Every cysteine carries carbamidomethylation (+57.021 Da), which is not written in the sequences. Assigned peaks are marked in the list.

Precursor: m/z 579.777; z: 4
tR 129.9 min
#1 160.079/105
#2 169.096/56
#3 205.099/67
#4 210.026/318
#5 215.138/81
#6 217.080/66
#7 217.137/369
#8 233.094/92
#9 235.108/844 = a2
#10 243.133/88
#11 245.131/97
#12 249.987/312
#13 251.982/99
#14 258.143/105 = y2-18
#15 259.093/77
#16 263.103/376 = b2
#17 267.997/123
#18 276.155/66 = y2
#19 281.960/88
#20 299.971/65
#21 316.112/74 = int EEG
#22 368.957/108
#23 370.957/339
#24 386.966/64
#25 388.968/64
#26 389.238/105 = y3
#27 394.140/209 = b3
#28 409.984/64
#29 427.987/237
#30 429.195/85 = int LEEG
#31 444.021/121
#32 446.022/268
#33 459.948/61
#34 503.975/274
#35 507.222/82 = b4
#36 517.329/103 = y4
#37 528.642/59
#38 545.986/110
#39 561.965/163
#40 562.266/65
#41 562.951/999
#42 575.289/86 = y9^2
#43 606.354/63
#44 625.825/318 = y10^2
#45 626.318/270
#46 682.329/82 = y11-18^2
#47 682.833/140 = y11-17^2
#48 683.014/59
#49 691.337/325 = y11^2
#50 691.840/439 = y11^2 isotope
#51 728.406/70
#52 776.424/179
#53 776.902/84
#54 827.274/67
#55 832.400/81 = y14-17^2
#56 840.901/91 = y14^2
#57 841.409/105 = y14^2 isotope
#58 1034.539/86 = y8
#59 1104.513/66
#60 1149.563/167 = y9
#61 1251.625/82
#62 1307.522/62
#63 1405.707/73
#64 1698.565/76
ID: DFMLEEGIMTDEEMKKLEK, 0.99
Modified residues: none
Theoretical neutral mass: 2315.0735 Da
Intensity explained: 39%
Backbone bonds with an ion: 11 of 18
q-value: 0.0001
Observed mass: 2315.079 Da
Order not shown by the fragments: D1-F2, E6-I8, E12-K15, E18-K19

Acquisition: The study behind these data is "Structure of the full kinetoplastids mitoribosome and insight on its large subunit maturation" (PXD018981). The study covers Leishmania tarentolae and Trypanosoma cruzi cruzi. Proteins were cut into peptides with trypsin. MS instrument: Q Exactive.